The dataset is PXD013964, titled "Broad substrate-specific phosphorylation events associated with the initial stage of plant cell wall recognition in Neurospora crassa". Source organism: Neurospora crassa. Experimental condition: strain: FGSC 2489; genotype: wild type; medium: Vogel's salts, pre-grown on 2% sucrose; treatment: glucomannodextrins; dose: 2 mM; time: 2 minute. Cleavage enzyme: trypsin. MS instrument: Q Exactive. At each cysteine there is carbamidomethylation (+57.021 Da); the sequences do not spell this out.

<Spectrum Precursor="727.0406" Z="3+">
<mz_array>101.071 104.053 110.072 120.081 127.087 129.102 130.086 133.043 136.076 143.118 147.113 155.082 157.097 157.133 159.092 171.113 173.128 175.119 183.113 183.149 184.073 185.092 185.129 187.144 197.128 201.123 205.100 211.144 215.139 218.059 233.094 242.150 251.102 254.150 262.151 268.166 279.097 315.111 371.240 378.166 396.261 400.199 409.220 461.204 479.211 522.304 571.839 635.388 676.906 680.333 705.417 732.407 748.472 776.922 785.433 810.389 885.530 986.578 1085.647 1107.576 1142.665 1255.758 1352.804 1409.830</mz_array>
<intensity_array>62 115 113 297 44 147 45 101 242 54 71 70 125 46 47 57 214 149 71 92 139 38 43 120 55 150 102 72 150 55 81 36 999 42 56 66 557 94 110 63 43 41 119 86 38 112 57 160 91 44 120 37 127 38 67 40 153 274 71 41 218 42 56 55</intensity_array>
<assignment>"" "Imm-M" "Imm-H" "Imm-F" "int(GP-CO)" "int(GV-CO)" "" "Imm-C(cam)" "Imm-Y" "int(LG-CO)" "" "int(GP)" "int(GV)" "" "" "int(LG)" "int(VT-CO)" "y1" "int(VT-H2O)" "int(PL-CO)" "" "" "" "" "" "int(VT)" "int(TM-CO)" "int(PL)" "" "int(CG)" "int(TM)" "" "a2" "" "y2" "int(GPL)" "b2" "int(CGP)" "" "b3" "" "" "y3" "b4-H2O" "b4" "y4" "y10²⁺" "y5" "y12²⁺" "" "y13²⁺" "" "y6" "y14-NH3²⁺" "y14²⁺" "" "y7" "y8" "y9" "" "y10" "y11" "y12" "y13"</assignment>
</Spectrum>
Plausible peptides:
1. DYVTMCGPLGVTHLLLFSR, probability 99%
Modified residues: only the fixed ones | Formula: C98H155N25O27S2 | Theoretical neutral mass: 2178.0966 Da | Mass error: +1.6 ppm | Matched intensity: 83% | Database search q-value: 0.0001 | From protein: Ribosome biogenesis protein Ssf2 (NCU04503, Q7RY60) | Location: 77-95 | Species: Neurospora crassa | Measured neutral mass: 2178.100 Da | Order not shown by the fragments: D1-Y2